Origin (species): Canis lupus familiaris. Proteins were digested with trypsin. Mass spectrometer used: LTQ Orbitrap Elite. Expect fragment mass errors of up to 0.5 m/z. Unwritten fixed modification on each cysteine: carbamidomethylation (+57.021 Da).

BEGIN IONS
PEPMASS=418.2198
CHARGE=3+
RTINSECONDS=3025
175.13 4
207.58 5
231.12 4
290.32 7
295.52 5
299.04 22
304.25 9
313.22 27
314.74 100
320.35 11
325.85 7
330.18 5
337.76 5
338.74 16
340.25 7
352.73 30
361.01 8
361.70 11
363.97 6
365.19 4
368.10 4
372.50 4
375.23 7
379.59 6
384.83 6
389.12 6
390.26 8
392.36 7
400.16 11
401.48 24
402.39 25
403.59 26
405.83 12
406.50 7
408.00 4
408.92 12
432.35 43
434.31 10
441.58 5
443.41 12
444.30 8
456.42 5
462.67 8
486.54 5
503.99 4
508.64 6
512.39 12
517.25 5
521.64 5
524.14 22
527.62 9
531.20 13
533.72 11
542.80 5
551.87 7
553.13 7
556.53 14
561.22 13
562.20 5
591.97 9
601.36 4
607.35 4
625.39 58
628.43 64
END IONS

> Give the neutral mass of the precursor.
Evaluating 3 × (m/z − 1.00728) gives 1251.638 Da.

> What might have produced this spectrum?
{"RFGYTPVQER": "99%"}

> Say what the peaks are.
314.74 y5^2; 628.43 y5; 625.39 b5; 432.35 y3; 352.73 b6-H2O^2; 313.22 b5^2; 402.39 b7-H2O^2; 524.14 b4; 531.20 y4 or b9-H2O^2; 361.70 b6^2; 304.25 y2 or b2; 175.13 y1

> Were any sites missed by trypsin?
Uncut after R1; total 1.

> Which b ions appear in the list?
b4, b5 and b6.

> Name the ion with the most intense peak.
For m/z 314.74, the assignment is y5^2: the last 5 residues (PVQER), charge 2+.